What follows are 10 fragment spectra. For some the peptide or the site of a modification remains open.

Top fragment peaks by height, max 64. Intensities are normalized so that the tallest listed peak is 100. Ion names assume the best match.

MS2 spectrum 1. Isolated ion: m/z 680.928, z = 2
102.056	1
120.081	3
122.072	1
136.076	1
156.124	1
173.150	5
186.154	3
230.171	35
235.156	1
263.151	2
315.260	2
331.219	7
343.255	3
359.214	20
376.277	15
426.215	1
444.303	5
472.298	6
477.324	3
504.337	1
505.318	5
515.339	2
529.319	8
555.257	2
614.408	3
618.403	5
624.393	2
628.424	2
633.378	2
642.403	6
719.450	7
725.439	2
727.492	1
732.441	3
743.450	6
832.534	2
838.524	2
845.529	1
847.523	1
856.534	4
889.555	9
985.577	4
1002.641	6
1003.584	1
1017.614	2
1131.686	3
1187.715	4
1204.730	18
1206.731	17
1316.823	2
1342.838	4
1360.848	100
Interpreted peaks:
mz,ion
376.28,y(1)
505.32,y(2)
618.40,y(3)
719.45,y(4)
832.53,y(5)
889.56,y(6)
1002.64,y(7)
359.21,b(1)
472.30,b(2)
529.32,b(3)
642.40,b(4)
743.45,b(5)
856.53,b(6)
985.58,b(7)
624.39,b(4)-H2O
725.44,b(5)-H2O
838.52,b(6)-H2O
331.22,a(1)
444.30,a(2)
614.41,a(4)
1360.85,precursor
102.06,immonium E
230.17,whole tag
Matches:
1) [TMT6plex]-EIGLTLEK[TMT6plex] | firm
Calculated monoisotopic mass: 1359.8379 Da
Protein: Chaperonin GroEL (groEL, Q0KDR7)
Species: Cupriavidus necator

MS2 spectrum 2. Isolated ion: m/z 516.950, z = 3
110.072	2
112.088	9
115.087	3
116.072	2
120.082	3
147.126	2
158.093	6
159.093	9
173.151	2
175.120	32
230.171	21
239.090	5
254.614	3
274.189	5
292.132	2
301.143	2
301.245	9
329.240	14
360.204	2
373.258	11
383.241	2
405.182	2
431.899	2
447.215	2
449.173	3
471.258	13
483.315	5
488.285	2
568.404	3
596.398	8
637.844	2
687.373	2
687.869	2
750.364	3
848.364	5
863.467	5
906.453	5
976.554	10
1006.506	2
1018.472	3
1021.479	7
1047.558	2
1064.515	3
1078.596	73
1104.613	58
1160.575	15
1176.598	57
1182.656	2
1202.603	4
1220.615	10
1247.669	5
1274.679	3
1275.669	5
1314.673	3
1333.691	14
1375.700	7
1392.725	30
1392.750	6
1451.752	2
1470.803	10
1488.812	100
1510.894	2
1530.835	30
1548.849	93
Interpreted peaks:
mz,ion
175.12,y(1)
274.19,y(2)
373.26,y(3)
292.13,y(5)^2
1220.62,y(11)
329.24,b(1)
483.32,b(3)
596.40,b(4)
1176.60,b(9)
1275.67,b(10)
158.09,y(1)-NH3
254.61,y(4)-H2O^2
1202.60,y(11)-H2O
301.25,a(1)
568.40,a(4)
1247.67,a(10)
1548.85,precursor
112.09,immonium R-NH3
159.09,immonium W
230.17,whole tag
Matches:
1) [TMT6plex]-VPGLWAIGDVVR plus a calcium ion in place of two protons (+37.947 Da), site not determined | good
Protein: Dihydrolipoyl dehydrogenase (odhL, P52992)
Species: Cupriavidus necator

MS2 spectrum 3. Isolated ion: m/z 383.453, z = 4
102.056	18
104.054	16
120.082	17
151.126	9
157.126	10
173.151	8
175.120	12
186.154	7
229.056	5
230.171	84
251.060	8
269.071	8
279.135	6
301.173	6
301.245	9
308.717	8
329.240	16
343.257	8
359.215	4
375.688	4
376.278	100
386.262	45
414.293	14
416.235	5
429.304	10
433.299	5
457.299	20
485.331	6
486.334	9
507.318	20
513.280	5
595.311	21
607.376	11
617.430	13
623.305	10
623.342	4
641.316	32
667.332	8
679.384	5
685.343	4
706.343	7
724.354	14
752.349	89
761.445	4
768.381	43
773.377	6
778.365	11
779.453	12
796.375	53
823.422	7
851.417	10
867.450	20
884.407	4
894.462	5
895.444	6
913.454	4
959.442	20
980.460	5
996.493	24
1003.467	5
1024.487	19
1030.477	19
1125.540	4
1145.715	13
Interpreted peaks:
mz,ion
376.28,y(1)
507.32,y(2)
1003.47,y(6)
329.24,b(1)
386.26,b(2)
457.30,b(3)
796.38,b(6)
895.44,b(7)
1024.49,b(8)
359.22,y(4)-H2O^2
884.41,y(5)-H2O
778.37,b(6)-H2O
301.25,a(1)
429.30,a(3)
768.38,a(6)
867.45,a(7)
996.49,a(8)
102.06,immonium E
104.05,immonium M
230.17,whole tag
Matches:
1) [TMT6plex]-VGAATEVEMK[TMT6plex] + a calcium ion in place of two protons (+37.947 Da) (site open) | good
Protein: Chaperonin GroEL (groEL, Q0KDR7)
Species: Cupriavidus necator

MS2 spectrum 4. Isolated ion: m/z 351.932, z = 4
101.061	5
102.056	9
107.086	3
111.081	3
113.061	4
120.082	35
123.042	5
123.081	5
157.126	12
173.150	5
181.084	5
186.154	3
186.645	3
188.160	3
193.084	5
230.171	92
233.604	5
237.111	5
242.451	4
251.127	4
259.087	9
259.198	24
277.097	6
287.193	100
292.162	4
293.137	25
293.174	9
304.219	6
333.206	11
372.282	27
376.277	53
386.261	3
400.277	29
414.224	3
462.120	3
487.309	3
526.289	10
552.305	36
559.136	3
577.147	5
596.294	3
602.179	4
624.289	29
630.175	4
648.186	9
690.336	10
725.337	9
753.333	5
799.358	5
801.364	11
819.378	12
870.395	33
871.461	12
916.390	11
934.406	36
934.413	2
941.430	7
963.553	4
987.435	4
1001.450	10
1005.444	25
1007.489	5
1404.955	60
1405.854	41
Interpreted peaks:
mz,ion
376.28,y(1)
819.38,y(4)
934.41,y(5)
1005.44,y(6)
287.19,b(1)
400.28,b(2)
753.33,b(5)
487.31,y(2)-H2O
801.36,y(4)-H2O
916.39,y(5)-H2O
987.44,y(6)-H2O
259.20,a(1)
372.28,a(2)
725.34,a(5)
559.14,internal DE[Cation:Ca]FE
102.06,immonium E
120.08,immonium F
230.17,whole tag
Matches:
1) [TMT6plex]-GLADEFEK[TMT6plex] + a calcium ion in place of two protons (+37.947 Da) (site open) | good

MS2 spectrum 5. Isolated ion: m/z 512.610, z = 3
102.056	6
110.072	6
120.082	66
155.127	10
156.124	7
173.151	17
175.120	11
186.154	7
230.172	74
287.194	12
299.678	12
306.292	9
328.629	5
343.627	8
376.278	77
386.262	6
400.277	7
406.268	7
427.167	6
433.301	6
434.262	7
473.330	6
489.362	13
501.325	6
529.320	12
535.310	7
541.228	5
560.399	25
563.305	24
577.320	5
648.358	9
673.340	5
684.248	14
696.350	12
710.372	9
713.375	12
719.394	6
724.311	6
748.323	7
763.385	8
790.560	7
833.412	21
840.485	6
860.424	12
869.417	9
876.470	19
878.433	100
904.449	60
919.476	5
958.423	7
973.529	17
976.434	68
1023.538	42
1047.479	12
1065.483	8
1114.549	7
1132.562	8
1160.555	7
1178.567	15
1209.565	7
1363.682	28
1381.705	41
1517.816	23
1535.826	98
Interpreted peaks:
mz,ion
376.28,y(1)
489.36,y(2)
560.40,y(3)
713.38,y(4)
973.53,y(6)
287.19,b(1)
434.26,b(2)
563.31,b(3)
710.37,b(4)
976.43,b(6)
1047.48,b(7)
1160.56,b(8)
696.35,y(4)-NH3
958.42,b(6)-H2O
406.27,a(2)
535.31,a(3)
1132.56,a(8)
1535.83,precursor
102.06,immonium E
120.08,immonium F
230.17,whole tag
Matches:
1) [TMT6plex]-GFEFIDAIK[TMT6plex] with a calcium ion in place of two protons (+37.947 Da); the site is not settled | good
Protein: Elongation factor G (fusA, Q0K611)
Species: Cupriavidus necator

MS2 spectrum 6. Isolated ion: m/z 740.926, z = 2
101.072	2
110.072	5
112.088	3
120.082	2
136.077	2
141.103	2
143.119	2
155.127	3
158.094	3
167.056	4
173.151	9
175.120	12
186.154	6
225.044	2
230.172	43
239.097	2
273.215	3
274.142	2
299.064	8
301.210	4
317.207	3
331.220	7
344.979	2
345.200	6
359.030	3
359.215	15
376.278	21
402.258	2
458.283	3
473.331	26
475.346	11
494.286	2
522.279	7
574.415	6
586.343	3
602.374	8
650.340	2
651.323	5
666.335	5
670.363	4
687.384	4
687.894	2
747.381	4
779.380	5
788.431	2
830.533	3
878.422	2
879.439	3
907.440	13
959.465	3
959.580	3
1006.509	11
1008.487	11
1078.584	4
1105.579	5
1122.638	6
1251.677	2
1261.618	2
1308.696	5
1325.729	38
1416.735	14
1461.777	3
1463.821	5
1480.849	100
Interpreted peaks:
mz,ion
376.28,y(1)
475.35,y(2)
574.42,y(3)
830.53,y(5)
959.58,y(6)
1122.64,y(7)
359.22,b(1)
522.28,b(2)
651.32,b(3)
779.38,b(4)
907.44,b(5)
1006.51,b(6)
1105.58,b(7)
331.22,a(1)
494.29,a(2)
879.44,a(5)
1480.85,precursor
101.07,immonium Q
136.08,immonium Y
230.17,whole tag
Matches:
1) [TMT6plex]-EYQ[Deamidated]QQVVK[TMT6plex] | firm
Calculated monoisotopic mass: 1479.8339 Da
Protein: Serine hydroxymethyltransferase (glyA, Q0K7W0)
Species: Cupriavidus necator

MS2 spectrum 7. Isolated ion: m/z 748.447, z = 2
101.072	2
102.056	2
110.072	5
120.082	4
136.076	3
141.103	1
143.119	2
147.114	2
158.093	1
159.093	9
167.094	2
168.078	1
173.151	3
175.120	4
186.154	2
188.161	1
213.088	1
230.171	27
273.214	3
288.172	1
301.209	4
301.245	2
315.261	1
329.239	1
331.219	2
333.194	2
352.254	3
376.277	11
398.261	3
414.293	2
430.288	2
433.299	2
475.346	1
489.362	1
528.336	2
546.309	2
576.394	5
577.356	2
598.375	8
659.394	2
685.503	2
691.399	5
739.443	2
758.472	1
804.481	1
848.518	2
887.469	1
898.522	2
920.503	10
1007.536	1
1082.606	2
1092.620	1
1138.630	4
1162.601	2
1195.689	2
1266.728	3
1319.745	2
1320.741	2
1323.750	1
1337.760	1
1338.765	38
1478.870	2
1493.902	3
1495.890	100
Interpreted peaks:
mz,ion
376.28,y(1)
489.36,y(2)
576.39,y(3)
1082.61,y(8)
1195.69,y(9)
301.21,b(1)
414.29,b(2)
528.34,b(3)
920.50,b(7)
1007.54,b(8)
273.21,a(1)
739.44,precursor-H2O^2
1495.89,precursor
230.17,whole tag
Matches:
1) [TMT6plex]-ALNAALDSIK[TMT6plex] + a sodium ion in place of a proton (+21.982 Da) (site open) | tentative

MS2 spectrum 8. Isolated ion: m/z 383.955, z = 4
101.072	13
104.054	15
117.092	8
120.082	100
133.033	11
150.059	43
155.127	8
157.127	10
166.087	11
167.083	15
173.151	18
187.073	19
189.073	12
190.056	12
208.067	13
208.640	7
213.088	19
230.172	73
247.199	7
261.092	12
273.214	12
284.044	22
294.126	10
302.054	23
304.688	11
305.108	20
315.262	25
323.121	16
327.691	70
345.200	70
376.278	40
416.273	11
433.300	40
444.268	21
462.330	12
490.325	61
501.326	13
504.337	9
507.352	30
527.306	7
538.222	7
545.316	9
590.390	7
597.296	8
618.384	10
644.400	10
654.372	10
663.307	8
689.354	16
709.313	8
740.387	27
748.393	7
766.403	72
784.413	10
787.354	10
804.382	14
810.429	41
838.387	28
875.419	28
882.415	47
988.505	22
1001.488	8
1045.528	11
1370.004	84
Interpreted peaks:
mz,ion
376.28,y(1)
433.30,y(2)
504.34,y(3)
804.38,y(5)
875.42,y(6)
988.51,y(7)
345.20,b(1)
444.27,b(2)
545.32,b(3)
882.42,b(6)
208.64,y(2)-NH3^2
787.35,y(5)-NH3
527.31,b(3)-H2O
416.27,a(2)
120.08,immonium F
230.17,whole tag
Matches:
1) [TMT6plex]-DVTLADFAGK[TMT6plex] and a calcium ion in place of two protons (+37.947 Da), position not fixed by the fragments | good
Protein: Thiol peroxidase (tpx, Q0K6X1)
Species: Cupriavidus necator

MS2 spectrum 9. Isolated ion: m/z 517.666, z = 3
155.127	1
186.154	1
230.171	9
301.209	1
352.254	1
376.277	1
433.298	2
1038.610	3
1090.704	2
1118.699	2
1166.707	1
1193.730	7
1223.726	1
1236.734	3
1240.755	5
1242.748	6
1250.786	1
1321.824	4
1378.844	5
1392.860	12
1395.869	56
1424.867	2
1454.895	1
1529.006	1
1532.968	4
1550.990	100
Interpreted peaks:
mz,ion
376.28,y(1)
433.30,y(2)
1250.79,y(7)
301.21,b(1)
1118.70,b(6)
1090.70,a(6)
1550.99,precursor
230.17,whole tag
Matches:
1) [TMT6plex]-AVLK[TMT6plex]PEGK[TMT6plex], carrying a sodium ion in place of a proton (+21.982 Da) at an undetermined site | tentative

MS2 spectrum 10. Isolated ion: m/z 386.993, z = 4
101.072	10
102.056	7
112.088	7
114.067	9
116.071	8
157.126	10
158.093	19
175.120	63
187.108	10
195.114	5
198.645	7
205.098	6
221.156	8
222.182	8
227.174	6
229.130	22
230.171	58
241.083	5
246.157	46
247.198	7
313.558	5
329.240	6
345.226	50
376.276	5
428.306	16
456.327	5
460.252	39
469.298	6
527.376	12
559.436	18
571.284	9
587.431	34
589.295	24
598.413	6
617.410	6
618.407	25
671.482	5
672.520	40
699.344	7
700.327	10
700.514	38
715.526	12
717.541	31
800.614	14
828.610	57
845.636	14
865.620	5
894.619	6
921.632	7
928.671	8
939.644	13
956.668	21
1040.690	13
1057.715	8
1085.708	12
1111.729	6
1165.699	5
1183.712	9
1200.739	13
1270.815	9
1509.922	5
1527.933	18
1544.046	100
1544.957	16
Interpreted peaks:
mz,ion
175.12,y(1)
246.16,y(2)
345.23,y(3)
460.25,y(4)
589.30,y(5)
828.61,b(3)
956.67,b(4)
1085.71,b(5)
1200.74,b(6)
158.09,y(1)-NH3
229.13,y(2)-NH3
571.28,y(5)-H2O
699.34,y(6)-H2O
700.33,y(6)-NH3
227.17,b(2)-H2O^2
939.64,b(4)-NH3
1183.71,b(6)-NH3
800.61,a(3)
928.67,a(4)
1057.72,a(5)
1544.96,precursor
101.07,immonium Q
102.06,immonium E
112.09,immonium R-NH3
230.17,whole tag
Matches:
1) K[TMT6plex]LK[TMT6plex]QEDVAR | fair
2) [TMT6plex]-KLK[TMT6plex]QEDVAR | speculative
Protein: Helix-turn-helix XRE-family like protein (H16_B1672, Q0K0L7)
Species: Cupriavidus necator

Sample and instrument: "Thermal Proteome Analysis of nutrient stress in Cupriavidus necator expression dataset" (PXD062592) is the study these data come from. The material is from Cupriavidus necator H16. Proteins were cut into peptides with trypsin. MS used: Q Exactive. Multiply charged fragments may be listed at their singly charged m/z, since the data were charge-deconvoluted.